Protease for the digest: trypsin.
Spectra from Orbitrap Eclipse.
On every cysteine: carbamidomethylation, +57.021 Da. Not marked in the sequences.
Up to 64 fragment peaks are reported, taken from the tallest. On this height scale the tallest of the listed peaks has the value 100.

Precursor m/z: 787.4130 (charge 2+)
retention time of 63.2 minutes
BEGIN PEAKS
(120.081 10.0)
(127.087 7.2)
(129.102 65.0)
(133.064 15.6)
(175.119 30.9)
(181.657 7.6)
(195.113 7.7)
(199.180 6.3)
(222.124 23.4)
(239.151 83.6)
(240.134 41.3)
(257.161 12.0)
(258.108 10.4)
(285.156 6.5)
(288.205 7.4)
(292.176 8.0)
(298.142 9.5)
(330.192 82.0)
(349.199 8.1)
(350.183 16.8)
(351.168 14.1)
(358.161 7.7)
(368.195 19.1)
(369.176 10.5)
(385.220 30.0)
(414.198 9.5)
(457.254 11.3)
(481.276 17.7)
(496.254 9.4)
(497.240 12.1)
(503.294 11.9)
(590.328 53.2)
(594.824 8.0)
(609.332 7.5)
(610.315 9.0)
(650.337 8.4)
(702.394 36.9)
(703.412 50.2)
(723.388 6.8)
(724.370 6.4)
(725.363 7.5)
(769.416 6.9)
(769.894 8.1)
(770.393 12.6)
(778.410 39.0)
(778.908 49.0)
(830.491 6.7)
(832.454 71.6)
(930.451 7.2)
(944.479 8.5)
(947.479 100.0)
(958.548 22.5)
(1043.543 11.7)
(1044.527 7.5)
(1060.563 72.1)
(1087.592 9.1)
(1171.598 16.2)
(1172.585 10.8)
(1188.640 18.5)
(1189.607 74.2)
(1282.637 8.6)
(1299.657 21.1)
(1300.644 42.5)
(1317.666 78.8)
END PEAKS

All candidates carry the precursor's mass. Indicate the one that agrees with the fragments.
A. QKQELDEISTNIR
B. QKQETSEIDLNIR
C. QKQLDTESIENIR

Best fit: A

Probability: 0.99
Labelled peaks: 175.119 [y1] | 239.151 [b2-18] | 240.134 [b2-17] | 257.161 [b2] | 258.108 [int(QE)] | 288.205 [y2] | 358.161 [int(ELD)] | 368.195 [b3-17] | 385.220 [b3] | 496.254 [b4-18] | 497.240 [b4-17] | 503.294 [y4] | 590.328 [y5] | 609.332 [b5-18] | 610.315 [b5-17] | 650.337 [y11-18^2] | 703.412 [y6] | 723.388 [y12^2] | 724.370 [b6-18] | 778.410 [prec-18^2] | 778.908 [prec-17^2] | 832.454 [y7] | 930.451 [y8-17] | 947.479 [y8] | 1043.543 [y9-17] | 1060.563 [y9] | 1171.598 [y10-18] | 1172.585 [b10] | 1189.607 [y10] | 1299.657 [y11-18] | 1300.644 [y11-17] | 1317.666 [y11]